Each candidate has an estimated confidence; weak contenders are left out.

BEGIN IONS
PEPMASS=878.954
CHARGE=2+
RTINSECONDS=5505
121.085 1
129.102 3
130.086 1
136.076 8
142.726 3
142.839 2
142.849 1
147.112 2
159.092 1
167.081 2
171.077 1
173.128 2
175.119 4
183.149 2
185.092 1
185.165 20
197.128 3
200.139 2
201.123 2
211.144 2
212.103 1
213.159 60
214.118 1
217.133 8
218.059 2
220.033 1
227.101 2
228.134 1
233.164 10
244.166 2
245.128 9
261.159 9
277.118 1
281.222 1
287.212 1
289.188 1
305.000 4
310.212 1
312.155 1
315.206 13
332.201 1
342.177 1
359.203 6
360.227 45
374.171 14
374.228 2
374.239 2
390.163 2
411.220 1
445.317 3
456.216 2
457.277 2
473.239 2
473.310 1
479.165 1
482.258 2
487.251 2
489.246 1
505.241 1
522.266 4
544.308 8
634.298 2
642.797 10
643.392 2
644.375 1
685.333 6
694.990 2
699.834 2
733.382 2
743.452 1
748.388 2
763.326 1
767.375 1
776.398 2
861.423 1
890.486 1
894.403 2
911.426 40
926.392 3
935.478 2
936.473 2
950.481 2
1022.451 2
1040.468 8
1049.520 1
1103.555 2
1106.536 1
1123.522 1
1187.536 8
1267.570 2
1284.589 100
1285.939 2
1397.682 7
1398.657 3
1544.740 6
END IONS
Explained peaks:
136.076 → immonium Y
183.149 → LP-CO internal
185.092 → y2-H2O
185.165 → a2
211.144 → LP internal
213.159 → b2
217.133 → PF-CO internal
227.101 → EP internal
233.164 → LF-CO internal
245.128 → PF internal
261.159 → LF internal
277.118 → FE internal
342.177 → y3-NH3
359.203 → y3
360.227 → b3
374.171 → PFE internal
390.163 → PEY internal
445.317 → a4
456.216 → y7++
473.310 → b4
487.251 → LPFE internal
505.241 → y4-NH3
522.266 → y4
642.797 → y10++
685.333 → y5
763.326 → PFEPEY internal
894.403 → y7-NH3
911.426 → y7
1022.451 → y8-H2O
1040.468 → y8
1187.536 → y9
1267.570 → y10-NH3
1284.589 → y10
1397.682 → y11
1544.740 → y12
Rank 1: VLFLPFEPEYYRSP - high, 99%
Mods: none
Formula: C87H121N17O22
Calculated mass: 1755.8872 Da
Intensity explained: 77%
Bonds covered: 9 of 13
Neutral mass: 1755.893 Da
Residues the ladder does not order: V1-L2, P8-E9, R12-P14

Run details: Peptides were produced with trypsin as the protease. Mass spectrometer Q Exactive HF-X, fragmentation HCD.